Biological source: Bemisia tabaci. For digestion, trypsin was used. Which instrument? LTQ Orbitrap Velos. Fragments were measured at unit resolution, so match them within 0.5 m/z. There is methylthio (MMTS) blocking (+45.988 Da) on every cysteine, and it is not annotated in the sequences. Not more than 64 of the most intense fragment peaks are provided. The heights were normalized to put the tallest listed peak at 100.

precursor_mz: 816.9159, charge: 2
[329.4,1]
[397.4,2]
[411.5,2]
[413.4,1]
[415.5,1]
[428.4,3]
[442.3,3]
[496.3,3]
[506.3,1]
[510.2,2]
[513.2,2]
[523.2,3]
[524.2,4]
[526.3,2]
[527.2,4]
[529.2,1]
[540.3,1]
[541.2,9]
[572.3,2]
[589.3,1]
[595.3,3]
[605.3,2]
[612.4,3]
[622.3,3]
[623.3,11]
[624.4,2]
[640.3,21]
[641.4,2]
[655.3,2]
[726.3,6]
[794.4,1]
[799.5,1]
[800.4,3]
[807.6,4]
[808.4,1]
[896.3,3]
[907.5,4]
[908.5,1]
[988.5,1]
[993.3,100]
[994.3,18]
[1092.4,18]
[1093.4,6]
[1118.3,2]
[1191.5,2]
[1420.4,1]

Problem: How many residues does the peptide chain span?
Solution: Number of residues: 15.

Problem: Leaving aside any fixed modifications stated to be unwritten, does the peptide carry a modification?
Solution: No, there is none to report.

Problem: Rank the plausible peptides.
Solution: {"VLNDVVPGLADYDSR": 0.99}

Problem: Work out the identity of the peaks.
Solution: 726.3 (y6); 896.3 (y8); 993.3 (y9); 1092.4 (y10); 1191.5 (y11); 442.3 (b4); 541.2 (b5); 640.3 (b6); 794.4 (b8); 907.5 (b9); 524.2 (b5-NH3); 622.3 (b6-H2O); 623.3 (b6-NH3); 513.2 (a5); 612.4 (a6); 624.4 (b6-NH3 iso1); 641.4 (b6 iso1); 908.5 (b9 iso1); 994.3 (y9 iso1)

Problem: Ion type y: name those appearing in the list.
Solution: y6, y8, y9, y10 and y11.